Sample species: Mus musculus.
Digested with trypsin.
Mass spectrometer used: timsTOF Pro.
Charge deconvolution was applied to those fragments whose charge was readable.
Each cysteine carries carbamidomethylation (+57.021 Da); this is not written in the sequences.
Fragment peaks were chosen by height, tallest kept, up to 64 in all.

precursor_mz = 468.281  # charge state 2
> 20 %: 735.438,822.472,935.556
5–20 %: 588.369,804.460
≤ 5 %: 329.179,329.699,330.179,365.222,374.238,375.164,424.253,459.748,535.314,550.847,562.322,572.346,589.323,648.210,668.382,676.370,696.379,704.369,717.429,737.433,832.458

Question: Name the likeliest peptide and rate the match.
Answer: ISFK(+86.04)NLK
Confidence in the match: 90%
Other candidates: none close

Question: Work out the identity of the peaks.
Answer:
822.472  y6
735.438  y5
935.556  precursor
804.460  y6-H2O
588.369  y4
374.238  y3
562.322  b4
676.370  b5
330.179  b3-H2O
329.179  int(K(+86.04)N)

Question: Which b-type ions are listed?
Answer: b4 and b5.

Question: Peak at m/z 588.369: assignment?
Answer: The identity of the m/z 588.369 peak is y4: the last 4 residues (KNLK), charge 1+.

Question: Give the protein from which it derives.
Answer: Centrin-1 (Cetn1, P41209), residues 121 to 127 (other genes whose proteins hold it: 1).

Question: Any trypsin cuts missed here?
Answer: None present.